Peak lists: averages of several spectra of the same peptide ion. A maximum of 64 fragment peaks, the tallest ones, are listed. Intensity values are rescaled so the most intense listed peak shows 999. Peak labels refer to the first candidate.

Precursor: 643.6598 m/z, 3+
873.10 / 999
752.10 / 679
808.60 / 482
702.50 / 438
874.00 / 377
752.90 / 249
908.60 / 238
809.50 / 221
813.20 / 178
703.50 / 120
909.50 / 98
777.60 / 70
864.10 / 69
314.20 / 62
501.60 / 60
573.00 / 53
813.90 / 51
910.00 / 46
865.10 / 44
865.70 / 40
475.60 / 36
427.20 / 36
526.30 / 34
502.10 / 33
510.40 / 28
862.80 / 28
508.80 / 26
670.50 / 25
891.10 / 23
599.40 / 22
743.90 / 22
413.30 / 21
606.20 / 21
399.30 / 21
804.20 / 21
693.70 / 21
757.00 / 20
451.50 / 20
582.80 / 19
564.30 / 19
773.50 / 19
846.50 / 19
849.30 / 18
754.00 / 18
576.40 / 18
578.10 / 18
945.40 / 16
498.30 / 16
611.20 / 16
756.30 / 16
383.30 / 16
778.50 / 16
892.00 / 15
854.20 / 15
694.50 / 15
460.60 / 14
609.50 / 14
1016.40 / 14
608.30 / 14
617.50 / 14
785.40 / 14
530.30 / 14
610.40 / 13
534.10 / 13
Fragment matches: [(508.80, "y8(2+)"), (573.00, "y9(2+) +Q"), (702.50, "y11(2+) +C[Carbamidomethyl]V"), (752.10, "y12(2+) +V"), (808.60, "y13(2+) +I"), (873.10, "y14(2+) +E"), (908.60, "y15(2+) +A"), (314.20, "b3 +IAE"), (427.20, "b4 +I"), (526.30, "b5 +V")]
Suggested sequence: IAEIVC[Carbamidomethyl]VQNEYNIAHR
Assignment confidence: almost certain
Modifications: carbamidomethylation on C6; Elemental formula: C83H133N25O26S; Bond coverage: 7 of 15; Protein: Pyridoxine 4-dehydrogenase (pdxI, P25906); Species: Escherichia coli

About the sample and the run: Derived from Escherichia coli. The fragmentation method was CID. MS2 resolution: low (0.5 m/z tolerance).